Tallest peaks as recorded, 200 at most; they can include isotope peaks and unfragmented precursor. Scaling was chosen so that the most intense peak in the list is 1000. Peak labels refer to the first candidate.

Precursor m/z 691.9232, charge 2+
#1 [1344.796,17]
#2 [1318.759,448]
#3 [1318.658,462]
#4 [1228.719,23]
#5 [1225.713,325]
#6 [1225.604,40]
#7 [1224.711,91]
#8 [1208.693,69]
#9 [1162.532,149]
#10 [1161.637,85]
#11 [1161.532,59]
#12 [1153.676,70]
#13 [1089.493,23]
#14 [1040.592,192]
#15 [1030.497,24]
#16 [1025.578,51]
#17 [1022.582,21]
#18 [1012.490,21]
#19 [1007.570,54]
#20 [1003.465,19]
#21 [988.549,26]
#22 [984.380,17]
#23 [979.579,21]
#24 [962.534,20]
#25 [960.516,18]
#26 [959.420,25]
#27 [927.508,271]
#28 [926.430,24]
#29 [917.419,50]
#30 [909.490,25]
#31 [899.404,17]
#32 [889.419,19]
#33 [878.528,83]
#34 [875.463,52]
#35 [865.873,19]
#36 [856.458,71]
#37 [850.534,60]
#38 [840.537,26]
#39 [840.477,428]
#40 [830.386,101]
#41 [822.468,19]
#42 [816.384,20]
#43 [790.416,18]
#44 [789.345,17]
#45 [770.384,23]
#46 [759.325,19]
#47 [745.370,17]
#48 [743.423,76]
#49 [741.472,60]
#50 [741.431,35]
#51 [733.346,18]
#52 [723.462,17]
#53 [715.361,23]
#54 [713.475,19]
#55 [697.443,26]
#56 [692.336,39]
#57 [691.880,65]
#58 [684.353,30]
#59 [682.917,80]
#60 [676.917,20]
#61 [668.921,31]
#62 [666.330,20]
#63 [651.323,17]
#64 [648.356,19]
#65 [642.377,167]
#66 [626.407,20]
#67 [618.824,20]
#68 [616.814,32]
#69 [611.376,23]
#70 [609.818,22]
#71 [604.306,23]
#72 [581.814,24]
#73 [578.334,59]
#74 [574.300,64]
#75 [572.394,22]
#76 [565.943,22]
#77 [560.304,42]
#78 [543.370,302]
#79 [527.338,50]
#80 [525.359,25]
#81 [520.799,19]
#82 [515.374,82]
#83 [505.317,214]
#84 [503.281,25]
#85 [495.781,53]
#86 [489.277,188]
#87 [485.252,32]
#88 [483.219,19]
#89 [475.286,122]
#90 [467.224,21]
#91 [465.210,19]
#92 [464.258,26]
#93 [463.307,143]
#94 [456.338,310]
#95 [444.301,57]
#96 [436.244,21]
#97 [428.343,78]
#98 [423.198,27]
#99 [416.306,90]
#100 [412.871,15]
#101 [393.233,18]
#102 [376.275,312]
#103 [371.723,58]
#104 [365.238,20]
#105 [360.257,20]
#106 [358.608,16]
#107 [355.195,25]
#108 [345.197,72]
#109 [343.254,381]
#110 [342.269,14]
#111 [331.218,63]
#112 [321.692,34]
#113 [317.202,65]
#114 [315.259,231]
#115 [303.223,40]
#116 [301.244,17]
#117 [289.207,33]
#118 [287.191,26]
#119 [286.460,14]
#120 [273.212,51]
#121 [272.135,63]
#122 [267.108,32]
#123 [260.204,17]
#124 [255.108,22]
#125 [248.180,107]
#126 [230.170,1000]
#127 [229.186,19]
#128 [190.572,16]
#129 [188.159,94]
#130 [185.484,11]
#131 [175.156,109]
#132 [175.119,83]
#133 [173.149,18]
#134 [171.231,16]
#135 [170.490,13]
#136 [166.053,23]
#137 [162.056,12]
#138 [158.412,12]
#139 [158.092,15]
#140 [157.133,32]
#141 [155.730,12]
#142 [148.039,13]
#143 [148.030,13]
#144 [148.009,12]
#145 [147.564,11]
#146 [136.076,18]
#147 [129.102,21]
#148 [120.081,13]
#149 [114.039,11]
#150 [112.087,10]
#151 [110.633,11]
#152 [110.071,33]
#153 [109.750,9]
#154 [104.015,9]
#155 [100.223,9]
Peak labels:
y1: 376.275
y2: 505.317
y3: 642.377
y4: 743.423
y5: 840.477
y6: 927.508
y6++: 464.258
y7: 1040.592
y7++: 520.799
b1: 343.254
b2: 456.338
b3: 543.370
b5: 741.472
b6: 878.528
b7: 1007.570
y5-H2O: 822.468
y6-H2O: 909.490
y7-H2O: 1022.582
b3-H2O: 525.359
b5-H2O: 723.462
a1: 315.259
a2: 428.343
a3: 515.374
a5: 713.475
a6: 850.534
a7: 979.579
p-H2O++: 682.917
int SPTH: 423.198
int PTHE: 465.210
imm H: 110.071
cleaved tag: 230.170
Suggested sequence: (tmt)-LLSPTHEK(tmt)
Confidence: 0.99
Competing matches: none
Modifications: a TMT 6/10/11-plex tag on the N-terminus and a TMT 6/10/11-plex tag on K8
Monoisotopic mass: 1381.8335 Da
Mass error: -1.2 ppm
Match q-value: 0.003
Protein match: Ubiquitin carboxyl-terminal hydrolase 10 (Usp10, P52479)
Residues: 539-546
Order taken from the database: none

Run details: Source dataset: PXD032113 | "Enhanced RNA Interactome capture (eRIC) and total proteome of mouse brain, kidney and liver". Biological source: Mus musculus. Recorded for this sample: strain: C57BL/6J; genotype: wild type. The digesting enzyme was trypsin. Instrument: Orbitrap Fusion Lumos.